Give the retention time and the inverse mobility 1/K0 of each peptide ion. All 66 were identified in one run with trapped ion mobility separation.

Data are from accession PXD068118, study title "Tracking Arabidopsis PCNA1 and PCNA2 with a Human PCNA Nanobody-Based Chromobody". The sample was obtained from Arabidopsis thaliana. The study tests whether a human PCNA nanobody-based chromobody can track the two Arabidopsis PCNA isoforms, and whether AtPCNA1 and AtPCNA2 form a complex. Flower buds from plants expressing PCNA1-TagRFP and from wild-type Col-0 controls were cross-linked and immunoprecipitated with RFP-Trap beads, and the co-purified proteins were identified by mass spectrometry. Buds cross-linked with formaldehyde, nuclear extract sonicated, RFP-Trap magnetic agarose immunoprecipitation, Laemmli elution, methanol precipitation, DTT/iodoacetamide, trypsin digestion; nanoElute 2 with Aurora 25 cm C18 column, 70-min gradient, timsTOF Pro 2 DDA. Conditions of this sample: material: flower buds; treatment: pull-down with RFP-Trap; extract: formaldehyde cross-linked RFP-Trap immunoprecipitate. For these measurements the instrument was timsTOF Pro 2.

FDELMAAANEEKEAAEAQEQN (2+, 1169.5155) RT 42.9 min; 1/K0 = 1.208
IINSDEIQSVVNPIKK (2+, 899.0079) RT 47.1 min; 1/K0 = 1.224
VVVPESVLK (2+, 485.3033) RT 38.5 min; 1/K0 = 0.822
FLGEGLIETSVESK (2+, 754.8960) RT 59.5 min; 1/K0 = 1.019
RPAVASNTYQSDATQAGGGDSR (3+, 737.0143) RT 13.0 min; 1/K0 = 0.880
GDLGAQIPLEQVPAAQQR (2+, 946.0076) RT 49.0 min; 1/K0 = 1.132
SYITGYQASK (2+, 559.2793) RT 18.6 min; 1/K0 = 0.888
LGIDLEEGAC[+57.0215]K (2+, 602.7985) RT 36.9 min; 1/K0 = 0.894
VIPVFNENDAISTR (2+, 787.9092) RT 49.0 min; 1/K0 = 1.047
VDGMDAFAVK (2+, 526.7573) RT 37.9 min; 1/K0 = 0.850
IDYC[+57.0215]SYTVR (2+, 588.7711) RT 24.9 min; 1/K0 = 0.889
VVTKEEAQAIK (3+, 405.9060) RT 12.9 min; 1/K0 = 0.761
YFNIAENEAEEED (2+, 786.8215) RT 38.3 min; 1/K0 = 1.017
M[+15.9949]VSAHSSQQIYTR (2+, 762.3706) RT 18.8 min; 1/K0 = 0.993
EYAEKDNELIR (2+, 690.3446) RT 18.0 min; 1/K0 = 0.967
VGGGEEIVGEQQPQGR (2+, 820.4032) RT 17.6 min; 1/K0 = 1.030
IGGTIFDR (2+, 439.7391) RT 31.8 min; 1/K0 = 0.788
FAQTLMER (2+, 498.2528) RT 25.8 min; 1/K0 = 0.824
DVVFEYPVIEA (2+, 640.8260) RT 71.4 min; 1/K0 = 0.941
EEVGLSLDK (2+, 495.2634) RT 28.6 min; 1/K0 = 0.822
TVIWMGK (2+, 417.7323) RT 35.6 min; 1/K0 = 0.763
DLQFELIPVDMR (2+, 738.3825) RT 74.5 min; 1/K0 = 1.017
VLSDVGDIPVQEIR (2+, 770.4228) RT 51.7 min; 1/K0 = 1.026
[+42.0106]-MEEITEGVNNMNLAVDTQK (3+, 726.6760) RT 70.5 min; 1/K0 = 0.958
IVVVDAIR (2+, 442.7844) RT 37.8 min; 1/K0 = 0.830
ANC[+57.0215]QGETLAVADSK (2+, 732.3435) RT 17.6 min; 1/K0 = 1.001
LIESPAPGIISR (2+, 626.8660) RT 40.7 min; 1/K0 = 0.925
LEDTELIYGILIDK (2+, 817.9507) RT 74.6 min; 1/K0 = 1.065
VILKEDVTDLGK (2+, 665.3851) RT 33.1 min; 1/K0 = 0.979
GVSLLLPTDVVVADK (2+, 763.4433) RT 70.1 min; 1/K0 = 1.052
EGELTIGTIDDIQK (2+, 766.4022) RT 49.3 min; 1/K0 = 1.023
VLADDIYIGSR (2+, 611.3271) RT 41.1 min; 1/K0 = 0.914
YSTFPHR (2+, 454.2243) RT 18.1 min; 1/K0 = 0.802
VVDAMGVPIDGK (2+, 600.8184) RT 37.0 min; 1/K0 = 0.871
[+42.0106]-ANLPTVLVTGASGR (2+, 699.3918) RT 66.6 min; 1/K0 = 1.047
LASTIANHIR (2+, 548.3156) RT 18.3 min; 1/K0 = 0.910
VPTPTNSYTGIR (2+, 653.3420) RT 24.5 min; 1/K0 = 0.935
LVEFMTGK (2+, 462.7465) RT 35.0 min; 1/K0 = 0.793
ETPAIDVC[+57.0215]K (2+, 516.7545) RT 20.6 min; 1/K0 = 0.839
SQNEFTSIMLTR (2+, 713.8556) RT 52.9 min; 1/K0 = 1.001
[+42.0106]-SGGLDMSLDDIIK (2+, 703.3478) RT 73.5 min; 1/K0 = 1.010
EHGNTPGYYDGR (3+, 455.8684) RT 14.7 min; 1/K0 = 0.772
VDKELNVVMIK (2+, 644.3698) RT 37.6 min; 1/K0 = 0.977
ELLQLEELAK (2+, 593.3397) RT 58.3 min; 1/K0 = 0.917
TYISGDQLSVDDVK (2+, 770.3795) RT 37.2 min; 1/K0 = 1.048
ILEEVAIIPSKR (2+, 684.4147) RT 43.7 min; 1/K0 = 1.004
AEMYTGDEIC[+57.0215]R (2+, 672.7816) RT 21.1 min; 1/K0 = 0.956
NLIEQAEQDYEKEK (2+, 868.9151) RT 42.5 min; 1/K0 = 1.128
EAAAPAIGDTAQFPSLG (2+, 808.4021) RT 61.8 min; 1/K0 = 1.075
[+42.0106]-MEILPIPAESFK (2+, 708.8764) RT 78.1 min; 1/K0 = 1.029
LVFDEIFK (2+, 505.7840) RT 67.6 min; 1/K0 = 0.847
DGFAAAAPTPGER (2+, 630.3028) RT 23.2 min; 1/K0 = 0.911
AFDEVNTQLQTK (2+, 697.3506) RT 27.2 min; 1/K0 = 0.977
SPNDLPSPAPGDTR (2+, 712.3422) RT 20.2 min; 1/K0 = 0.977
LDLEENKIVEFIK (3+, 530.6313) RT 63.2 min; 1/K0 = 0.851
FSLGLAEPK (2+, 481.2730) RT 45.4 min; 1/K0 = 0.835
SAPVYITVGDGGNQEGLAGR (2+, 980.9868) RT 42.2 min; 1/K0 = 1.148
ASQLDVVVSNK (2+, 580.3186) RT 25.6 min; 1/K0 = 0.901
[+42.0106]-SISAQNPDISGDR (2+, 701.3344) RT 24.9 min; 1/K0 = 0.989
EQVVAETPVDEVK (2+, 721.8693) RT 28.4 min; 1/K0 = 0.988
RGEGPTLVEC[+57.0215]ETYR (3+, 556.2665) RT 22.7 min; 1/K0 = 0.816
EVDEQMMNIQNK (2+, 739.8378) RT 25.7 min; 1/K0 = 0.984
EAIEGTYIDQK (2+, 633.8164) RT 22.6 min; 1/K0 = 0.907
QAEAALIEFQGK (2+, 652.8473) RT 40.8 min; 1/K0 = 0.929
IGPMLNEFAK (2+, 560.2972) RT 46.7 min; 1/K0 = 0.872
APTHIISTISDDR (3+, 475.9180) RT 25.6 min; 1/K0 = 0.781